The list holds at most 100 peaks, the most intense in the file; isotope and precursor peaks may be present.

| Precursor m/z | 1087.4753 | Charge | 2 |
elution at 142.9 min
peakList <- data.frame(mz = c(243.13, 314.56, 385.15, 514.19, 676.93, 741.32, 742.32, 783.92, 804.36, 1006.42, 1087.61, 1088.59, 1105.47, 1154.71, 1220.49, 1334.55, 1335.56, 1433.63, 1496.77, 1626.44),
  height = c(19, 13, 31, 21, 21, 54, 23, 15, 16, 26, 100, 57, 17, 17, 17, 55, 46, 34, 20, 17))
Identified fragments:
243.13 → int(LE)
385.15 → b4
514.19 → b5
741.32 → b7
742.32 → b7 M+1
804.36 → y6
1006.42 → y8
1105.47 → y9
1334.55 → y11
1335.56 → y11 M+1
1433.63 → y12
Likeliest peptide: C(+39.99)GALENLVNDVSDEAWNER, 35%
Observed mass: 2172.936 Da

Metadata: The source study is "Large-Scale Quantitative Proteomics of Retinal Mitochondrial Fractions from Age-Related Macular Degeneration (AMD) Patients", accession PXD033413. The sample under study is from Homo sapiens. Sample details: material: retinal pigment epithelium, organelle-enriched fraction; clinical group: early AMD (Minnesota Grading System stage 2). Enzymatic digestion was performed using trypsin. What were the spectra measured on? Orbitrap Fusion Lumos.